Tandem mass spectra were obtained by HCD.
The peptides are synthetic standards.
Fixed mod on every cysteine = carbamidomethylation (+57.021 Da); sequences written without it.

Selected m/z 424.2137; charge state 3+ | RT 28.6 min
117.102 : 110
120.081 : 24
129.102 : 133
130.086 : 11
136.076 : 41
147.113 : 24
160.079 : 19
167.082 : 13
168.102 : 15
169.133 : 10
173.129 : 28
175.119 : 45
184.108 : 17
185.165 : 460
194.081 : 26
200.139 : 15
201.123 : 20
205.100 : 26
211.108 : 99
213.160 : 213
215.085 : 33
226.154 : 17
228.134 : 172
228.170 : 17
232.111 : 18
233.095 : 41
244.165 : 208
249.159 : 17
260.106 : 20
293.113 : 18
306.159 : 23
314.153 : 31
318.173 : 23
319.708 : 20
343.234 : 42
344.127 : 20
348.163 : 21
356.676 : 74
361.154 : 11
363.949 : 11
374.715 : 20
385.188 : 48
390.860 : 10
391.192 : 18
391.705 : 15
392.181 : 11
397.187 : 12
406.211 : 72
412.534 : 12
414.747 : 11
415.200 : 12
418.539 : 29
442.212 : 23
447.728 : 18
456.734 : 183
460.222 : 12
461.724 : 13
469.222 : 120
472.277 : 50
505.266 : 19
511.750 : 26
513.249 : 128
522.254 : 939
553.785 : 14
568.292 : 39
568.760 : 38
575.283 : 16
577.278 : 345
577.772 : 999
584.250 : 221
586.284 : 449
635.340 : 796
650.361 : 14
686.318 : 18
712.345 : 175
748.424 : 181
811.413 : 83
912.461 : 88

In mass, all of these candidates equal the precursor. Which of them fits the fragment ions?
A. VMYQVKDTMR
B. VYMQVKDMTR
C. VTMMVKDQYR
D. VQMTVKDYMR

The answer is D, VQMTVKDYMR.

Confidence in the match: 99%
Peaks accounted for: y9-NH3²⁺ = 577.772 | y8²⁺ = 522.254 | y9²⁺ = 586.284 | y9-H2O²⁺ = 577.278 | y4 = 584.250 | y7²⁺ = 456.734 | y5 = 712.345 | b2 = 228.134 | y8-H2O²⁺ = 513.249 | y3 = 469.222 | b2-NH3 = 211.108 | y7 = 912.461 | y6 = 811.413 | y5²⁺ = 356.676 | y6²⁺ = 406.211 | y1 = 175.119 | imm Y = 136.076 | internal-MT = 233.095 | internal-MT-H2O = 215.085 | precursor-NH3³⁺ = 418.539 | internal-TV-CO = 173.129 | internal-MT-CO = 205.100 | y2 = 306.159 | b4-H2O = 442.212 | y5-NH3²⁺ = 348.163 | internal-QM = 260.106 | internal-TV = 201.123 | y7-H2O²⁺ = 447.728 | internal-QM-CO = 232.111 | y9³⁺ = 391.192 | internal-VK = 228.170 | a2 = 200.139 | b4 = 460.222 | internal-QMT = 361.154